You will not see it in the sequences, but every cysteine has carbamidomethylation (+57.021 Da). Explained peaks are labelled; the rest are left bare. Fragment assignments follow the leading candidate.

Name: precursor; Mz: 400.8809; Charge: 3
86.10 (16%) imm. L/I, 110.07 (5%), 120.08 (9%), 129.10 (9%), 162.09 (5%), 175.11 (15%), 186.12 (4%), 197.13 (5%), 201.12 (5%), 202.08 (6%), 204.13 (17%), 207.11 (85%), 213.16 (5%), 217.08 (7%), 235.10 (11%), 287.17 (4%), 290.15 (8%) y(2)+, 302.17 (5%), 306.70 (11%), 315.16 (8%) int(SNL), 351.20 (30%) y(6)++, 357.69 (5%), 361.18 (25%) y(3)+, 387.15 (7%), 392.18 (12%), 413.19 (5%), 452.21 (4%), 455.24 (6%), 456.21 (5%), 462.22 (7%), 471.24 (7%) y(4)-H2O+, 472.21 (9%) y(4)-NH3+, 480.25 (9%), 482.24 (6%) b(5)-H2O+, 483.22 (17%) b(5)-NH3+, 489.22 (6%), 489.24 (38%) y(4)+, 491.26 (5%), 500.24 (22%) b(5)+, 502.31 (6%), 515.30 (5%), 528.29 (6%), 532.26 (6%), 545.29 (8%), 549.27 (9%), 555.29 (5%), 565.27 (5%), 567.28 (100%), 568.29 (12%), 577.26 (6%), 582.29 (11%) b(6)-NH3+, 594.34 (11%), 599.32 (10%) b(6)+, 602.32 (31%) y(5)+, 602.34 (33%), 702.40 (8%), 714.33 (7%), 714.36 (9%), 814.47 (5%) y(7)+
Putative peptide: ANSNLVLQADR
Probability: 0.99
PTMs: none
Calculated mass: 1199.6258 Da
Mass error: -4.1 ppm
Share of listed intensity explained: 32%
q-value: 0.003
Protein: U5 small nuclear ribonucleoprotein 200 kDa helicase (SNRNP200, O75643)
Residues: 15-25
Neutral mass: 1199.621 Da

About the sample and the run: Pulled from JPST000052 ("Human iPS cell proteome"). Sampled organism(s): Homo sapiens. Experimental condition: strain: 201B7 (induced pluripotent stem cell line); material: cells. The protease used was trypsin. Acquisition instrument: TripleTOF 5600.